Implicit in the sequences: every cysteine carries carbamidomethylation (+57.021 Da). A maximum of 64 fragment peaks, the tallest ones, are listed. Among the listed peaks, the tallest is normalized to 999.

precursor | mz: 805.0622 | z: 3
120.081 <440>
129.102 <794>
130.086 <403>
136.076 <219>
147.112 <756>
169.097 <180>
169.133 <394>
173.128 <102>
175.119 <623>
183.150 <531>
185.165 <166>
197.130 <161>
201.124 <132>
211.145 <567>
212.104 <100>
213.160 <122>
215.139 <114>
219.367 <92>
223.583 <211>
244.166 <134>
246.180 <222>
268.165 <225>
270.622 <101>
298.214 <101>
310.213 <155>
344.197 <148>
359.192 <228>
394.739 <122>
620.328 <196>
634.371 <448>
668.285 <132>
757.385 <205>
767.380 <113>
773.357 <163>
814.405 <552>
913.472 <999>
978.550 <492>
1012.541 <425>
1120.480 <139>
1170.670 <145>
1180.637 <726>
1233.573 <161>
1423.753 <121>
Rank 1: LPVFGTAGCSENPAVVGHSGTEVK (confidence 0.90)
Mods: only the fixed ones | Formula: C104H165N29O35S | Calculated mass: 2412.1744 Da | Matched intensity: 66% | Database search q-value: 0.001 | From protein: Preferentially expressed antigen in melanoma-like protein 1 (Pramel1, Q99MW3) | Residues: 118-141 | Taxon: Mus musculus | Neutral mass: 2412.165 Da
Peak labels: 913.472 [y9] | 129.102 [y1-H2O] | 147.112 [y1] | 1180.637 [y12] | 211.145 [b2] | 814.405 [y8] | 183.150 [a2] | 120.081 [imm F] | 1012.541 [y10] | 130.086 [y1-NH3] | 169.133 [internal PV-CO] | 268.165 [internal PAV] | 246.180 [y2] | 757.385 [y7] | 620.328 [y6] | 169.097 [internal PA] | 1233.573 [b12] | 197.130 [internal PV] | 310.213 [b3] | 344.197 [internal PVF] | 212.104 [internal NP]

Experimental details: Biological source: Mus musculus. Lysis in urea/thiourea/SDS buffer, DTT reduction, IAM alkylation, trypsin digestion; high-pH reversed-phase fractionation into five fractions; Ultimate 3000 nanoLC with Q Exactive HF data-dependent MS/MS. The proteins were cleaved with trypsin. Precursors were fragmented using HCD; instrument: Q Exactive HF.